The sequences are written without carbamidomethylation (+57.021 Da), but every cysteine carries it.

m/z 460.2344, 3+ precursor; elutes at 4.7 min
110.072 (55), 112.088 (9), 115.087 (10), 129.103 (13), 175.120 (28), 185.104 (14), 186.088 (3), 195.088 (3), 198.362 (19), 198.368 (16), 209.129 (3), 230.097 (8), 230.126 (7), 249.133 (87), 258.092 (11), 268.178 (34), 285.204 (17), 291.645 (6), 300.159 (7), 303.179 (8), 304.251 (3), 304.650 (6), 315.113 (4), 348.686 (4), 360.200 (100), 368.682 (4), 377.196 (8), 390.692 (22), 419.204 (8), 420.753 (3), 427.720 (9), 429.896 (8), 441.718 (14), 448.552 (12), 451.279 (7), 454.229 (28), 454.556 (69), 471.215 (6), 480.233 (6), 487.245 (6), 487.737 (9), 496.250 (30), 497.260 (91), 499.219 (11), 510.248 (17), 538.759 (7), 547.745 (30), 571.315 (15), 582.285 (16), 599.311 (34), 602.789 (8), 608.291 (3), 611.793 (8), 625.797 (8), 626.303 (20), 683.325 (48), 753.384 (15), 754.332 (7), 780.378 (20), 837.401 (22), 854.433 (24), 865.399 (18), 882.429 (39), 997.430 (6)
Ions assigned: 175.120 = y1; 303.179 = y2; 360.200 = y3; 497.260 = y4; 249.133 = y4++; 626.303 = y5; 683.325 = y6; 780.378 = y7; 390.692 = y7++; 837.401 = y8; 419.204 = y8++; 997.430 = y9; 499.219 = y9++; 547.745 = y10++; 625.797 = y11++; 285.204 = b2; 599.311 = b5; 300.159 = b5++; 348.686 = b6++; 753.384 = b7; 377.196 = b7++; 882.429 = b8; 441.718 = b8++; 510.248 = b9++; 538.759 = b10++; 602.789 = b11++; 480.233 = y4-NH3; 608.291 = y5-H2O; 304.650 = y5-H2O++; 268.178 = b2-NH3; 582.285 = b5-NH3; 291.645 = b5-NH3++; 368.682 = b7-NH3++; 865.399 = b8-NH3; 571.315 = a5; 854.433 = a8; 454.229 = parent-H2O+++; 454.556 = parent-NH3+++; 186.088 = GQ internal; 195.088 = HG internal; 230.097 = PC-CO internal; 258.092 = PC internal; 315.113 = PCG internal; 471.215 = RPCG internal; 110.072 = Imm-H; 112.088 = Imm-R-NH3
Sequence: KRPCGPGEHGQR (prob. 99%)
Share of listed intensity explained: 85% | Cleavages seen: 11 of 11 | Source protein: 28S rRNA (uridine-N(3))-methyltransferase (SPOUT1, Q5T280) | Protein positions: 7-18 | Protein's organism: Homo sapiens | Precursor neutral mass: 1377.681 Da | Residues whose order the peaks leave open: none

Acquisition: The material is from Homo sapiens. Conditions of this sample: strain: HEK293; material: cells; fraction: 14. Protein cleavage by trypsin. Ion dissociation was performed by HCD.